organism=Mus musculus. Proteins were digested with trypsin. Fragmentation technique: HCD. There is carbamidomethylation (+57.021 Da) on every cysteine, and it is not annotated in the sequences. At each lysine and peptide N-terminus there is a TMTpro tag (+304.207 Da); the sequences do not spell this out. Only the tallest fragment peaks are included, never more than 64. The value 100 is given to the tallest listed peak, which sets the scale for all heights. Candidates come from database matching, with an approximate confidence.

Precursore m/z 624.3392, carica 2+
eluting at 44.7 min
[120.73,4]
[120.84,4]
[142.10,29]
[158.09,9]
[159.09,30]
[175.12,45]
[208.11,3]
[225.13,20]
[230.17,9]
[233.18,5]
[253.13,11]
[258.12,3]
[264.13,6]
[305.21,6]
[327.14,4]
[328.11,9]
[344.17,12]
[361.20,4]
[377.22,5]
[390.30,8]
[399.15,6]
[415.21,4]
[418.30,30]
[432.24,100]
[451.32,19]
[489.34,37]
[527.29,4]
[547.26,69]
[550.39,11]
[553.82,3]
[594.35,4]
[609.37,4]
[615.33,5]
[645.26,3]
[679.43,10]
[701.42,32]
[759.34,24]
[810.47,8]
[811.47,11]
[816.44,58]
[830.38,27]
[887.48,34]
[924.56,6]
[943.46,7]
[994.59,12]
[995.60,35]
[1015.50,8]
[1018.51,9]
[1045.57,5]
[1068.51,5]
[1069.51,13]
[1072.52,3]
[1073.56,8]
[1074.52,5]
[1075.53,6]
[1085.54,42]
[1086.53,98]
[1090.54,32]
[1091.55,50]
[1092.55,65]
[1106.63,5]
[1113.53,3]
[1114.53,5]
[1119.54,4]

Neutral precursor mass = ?
Computed: 1246.664 Da. Method: (m/z − 1.00728) × 2.

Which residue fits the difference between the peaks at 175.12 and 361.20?
The difference is 186.08, which corresponds to tryptophan (W), residue mass 186.08.

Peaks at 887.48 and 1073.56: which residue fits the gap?
Difference 186.08, in line with tryptophan (W) (residue mass 186.08).

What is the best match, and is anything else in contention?
LAPDDAWR (0.99)

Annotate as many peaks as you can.
- y_1-NH3, 158.09
- Imm-W, 159.09
- y_1, 175.12
- internal AW, 258.12
- cleaved tag, 305.21
- internal PDD, 328.11
- y_2-NH3, 344.17
- y_2, 361.20
- a_1, 390.30
- internal APDD, 399.15
- y_3-NH3, 415.21
- b_1, 418.30
- y_3, 432.24
- b_2, 489.34
- y_4, 547.26
- precursor-H2O++, 615.33
- y_5-NH3, 645.26
- b_4, 701.42
- y_6, 759.34
- b_5, 816.44
- y_7, 830.38
- b_6, 887.48
- a_7, 1045.57
- b_7, 1073.56

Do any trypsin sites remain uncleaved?
No missed sites.

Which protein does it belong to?
ubiquitinyl hydrolase 1 (Usp31, E9Q6Y8), residues 604 to 611.